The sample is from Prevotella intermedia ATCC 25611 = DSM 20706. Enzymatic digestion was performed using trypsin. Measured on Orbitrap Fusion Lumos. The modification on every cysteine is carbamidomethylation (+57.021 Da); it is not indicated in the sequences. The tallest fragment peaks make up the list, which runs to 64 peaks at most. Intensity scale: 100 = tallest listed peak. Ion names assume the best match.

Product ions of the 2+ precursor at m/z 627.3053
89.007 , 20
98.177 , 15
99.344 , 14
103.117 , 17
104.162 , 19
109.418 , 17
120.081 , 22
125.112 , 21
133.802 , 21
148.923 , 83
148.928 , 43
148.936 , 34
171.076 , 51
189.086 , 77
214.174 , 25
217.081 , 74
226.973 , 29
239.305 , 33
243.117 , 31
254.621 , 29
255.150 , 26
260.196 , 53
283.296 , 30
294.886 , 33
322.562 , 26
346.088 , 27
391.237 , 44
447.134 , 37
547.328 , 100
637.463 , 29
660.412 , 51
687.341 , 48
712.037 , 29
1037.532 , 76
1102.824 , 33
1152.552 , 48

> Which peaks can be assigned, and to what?
547.328 = y5 | 189.086 = a2 | 1037.532 = y9 | 217.081 = b2 | 260.196 = y2 | 660.412 = y6 | 1152.552 = y10 | 391.237 = y3 | 447.134 = b4 | 346.088 = internal DDD | 120.081 = Imm-F

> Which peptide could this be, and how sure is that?
* TDDDFLGVMLK (99%)

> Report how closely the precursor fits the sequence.
Theoretical m/z 627.3077; mass error -3.9 ppm.

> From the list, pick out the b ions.
b2 and b4.

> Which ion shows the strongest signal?
The peak at m/z 547.328 is y5: the last 5 residues (GVMLK), charge 1+.